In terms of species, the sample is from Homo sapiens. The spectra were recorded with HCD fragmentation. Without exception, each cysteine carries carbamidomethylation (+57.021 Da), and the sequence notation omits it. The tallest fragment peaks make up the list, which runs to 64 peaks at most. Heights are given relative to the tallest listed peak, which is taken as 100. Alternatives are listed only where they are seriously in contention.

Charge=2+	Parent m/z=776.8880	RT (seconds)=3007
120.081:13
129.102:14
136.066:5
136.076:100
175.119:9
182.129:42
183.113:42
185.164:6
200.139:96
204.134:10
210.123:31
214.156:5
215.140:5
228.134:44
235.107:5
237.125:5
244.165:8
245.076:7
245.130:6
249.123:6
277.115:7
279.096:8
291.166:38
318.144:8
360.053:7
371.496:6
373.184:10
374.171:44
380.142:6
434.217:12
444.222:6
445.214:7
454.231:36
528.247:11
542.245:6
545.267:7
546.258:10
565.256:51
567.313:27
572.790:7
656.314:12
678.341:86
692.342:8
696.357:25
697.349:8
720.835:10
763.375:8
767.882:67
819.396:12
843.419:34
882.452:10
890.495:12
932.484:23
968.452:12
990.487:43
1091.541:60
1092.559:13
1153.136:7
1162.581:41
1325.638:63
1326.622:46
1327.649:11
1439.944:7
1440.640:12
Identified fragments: y2 +GK (204.134), y3 +S (291.166), y4 +Y (454.231), y5 +I (567.313), y6 +E (696.357), y7 +F (843.419), y8 +F (990.487), y9 +T (1091.541), y10 +A (1162.581), y11 +Y (1325.638), b2 +QV (228.134), y1-H2O (129.102), y6-H2O (678.341), y10-H2O++ (572.790), b2-H2O (210.123), b3-H2O (373.184), b3-NH3 (374.171), b4-H2O (444.222), b4-NH3 (445.214), b5-H2O (545.267), b5-NH3 (546.258), b6-H2O (692.342), b8-H2O (968.452), a2 (200.139), precursor-H2O++ (767.882), internal YA (235.107), internal TF (249.123), Imm-F (120.081), Imm-Y (136.076)
Top hit: QVYATFFEIYSGK
Est. probability: 0.99
Chemical formula: C75H105N15O21
Bonds covered: 10 of 12